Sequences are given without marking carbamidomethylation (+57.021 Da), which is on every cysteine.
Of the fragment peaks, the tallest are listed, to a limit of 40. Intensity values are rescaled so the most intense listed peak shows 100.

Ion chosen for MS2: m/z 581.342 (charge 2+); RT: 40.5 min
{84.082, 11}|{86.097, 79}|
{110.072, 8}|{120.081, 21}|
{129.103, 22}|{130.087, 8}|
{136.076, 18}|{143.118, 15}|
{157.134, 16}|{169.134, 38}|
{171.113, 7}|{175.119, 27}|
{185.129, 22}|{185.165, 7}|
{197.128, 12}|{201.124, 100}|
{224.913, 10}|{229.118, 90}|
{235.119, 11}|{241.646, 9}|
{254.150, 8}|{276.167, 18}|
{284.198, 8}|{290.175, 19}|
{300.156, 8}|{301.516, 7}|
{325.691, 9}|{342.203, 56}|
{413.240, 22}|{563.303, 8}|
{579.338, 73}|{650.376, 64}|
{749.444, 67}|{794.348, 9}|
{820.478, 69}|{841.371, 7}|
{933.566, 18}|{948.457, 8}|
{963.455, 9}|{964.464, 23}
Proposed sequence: DLLAVAPHVAR (firm, 99%)
Modified residues: none; Bonds covered: 6 of 10; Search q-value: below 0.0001; Neutral mass: 1160.669 Da; Order not shown by the fragments: D1-L2, P7-A10
Matched peaks: y1 = 175.119 | y5 = 579.338 | y5++ = 290.175 | y6 = 650.376 | y6++ = 325.691 | y7 = 749.444 | y8 = 820.478 | y9 = 933.566 | b2 = 229.118 | b3 = 342.203 | b4 = 413.240 | a2 = 201.124 | internal AV-CO = 143.118 | internal LA-CO = 157.134 | internal AV = 171.113 | internal LA = 185.129 | internal PH = 235.119 | internal LAV = 284.198 | imm L/I = 86.097 | imm H = 110.072

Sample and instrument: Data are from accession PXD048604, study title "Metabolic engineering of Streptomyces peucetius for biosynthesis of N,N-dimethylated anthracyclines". Organism(s): Streptomyces peucetius subsp. caesius. Proteins were proteolysed with trypsin. Instrument: Q Exactive HF; fragmentation: HCD.